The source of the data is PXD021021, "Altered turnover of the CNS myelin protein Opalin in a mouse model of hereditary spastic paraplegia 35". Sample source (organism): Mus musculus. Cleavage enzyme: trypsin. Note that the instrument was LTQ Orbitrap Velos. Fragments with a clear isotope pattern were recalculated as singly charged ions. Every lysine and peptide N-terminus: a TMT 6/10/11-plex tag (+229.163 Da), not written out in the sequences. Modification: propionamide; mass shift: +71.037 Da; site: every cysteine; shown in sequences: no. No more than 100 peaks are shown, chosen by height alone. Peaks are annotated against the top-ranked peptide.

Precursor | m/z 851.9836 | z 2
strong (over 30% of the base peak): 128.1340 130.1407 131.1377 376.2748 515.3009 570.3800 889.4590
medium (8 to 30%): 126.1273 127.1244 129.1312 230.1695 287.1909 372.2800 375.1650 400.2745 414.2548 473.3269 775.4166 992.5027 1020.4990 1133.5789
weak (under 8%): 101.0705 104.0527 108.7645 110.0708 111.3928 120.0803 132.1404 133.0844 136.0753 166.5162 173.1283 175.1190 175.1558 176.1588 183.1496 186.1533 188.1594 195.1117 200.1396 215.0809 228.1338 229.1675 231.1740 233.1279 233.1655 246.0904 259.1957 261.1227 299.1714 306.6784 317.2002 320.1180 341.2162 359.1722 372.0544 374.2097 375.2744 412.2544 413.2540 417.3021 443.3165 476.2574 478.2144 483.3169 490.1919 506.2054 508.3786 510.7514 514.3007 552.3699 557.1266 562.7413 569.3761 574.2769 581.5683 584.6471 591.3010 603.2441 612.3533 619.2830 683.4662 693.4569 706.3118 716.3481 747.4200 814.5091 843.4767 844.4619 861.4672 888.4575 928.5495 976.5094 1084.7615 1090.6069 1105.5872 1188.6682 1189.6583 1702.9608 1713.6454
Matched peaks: 376.2748: y1; 473.3269: y2; 570.3800: y3; 683.4662: y4; 814.5091: y5; 928.5495: y6; 1188.6682: y8; 287.1909: b1; 400.2745: b2; 515.3009: b3; 612.3533: b4; 775.4166: b5; 889.4590: b6; 1020.4990: b7; 1133.5789: b8; 552.3699: y3-H2O; 259.1957: a1; 372.2800: a2; 747.4200: a5; 861.4672: a6; 992.5027: a7; 1105.5872: a8; 1702.9608: prec; 195.1117: int PP; 233.1279: int PY-CO; 246.0904: int NM; 261.1227: int PY; 359.1722: int NML; 375.1650: int PYN; 490.1919: int DPYN; 506.2054: int PYNM; 104.0527: imm M; 136.0753: imm Y; 230.1695: tag ion; 126.1273: tag reporter; 127.1244: tag reporter; 128.1340: tag reporter; 129.1312: tag reporter; 130.1407: tag reporter; 131.1377: tag reporter; 132.1404: tag reporter 13C; 231.1740: tag ion 13C
Assignment: GLDPYNMLPPK
Chance of being right: 0.99
Theoretical neutral mass: 1701.9530 Da; Error: -0.2 ppm; Bonds covered: 10 of 10; Precursor neutral mass: 1701.953 Da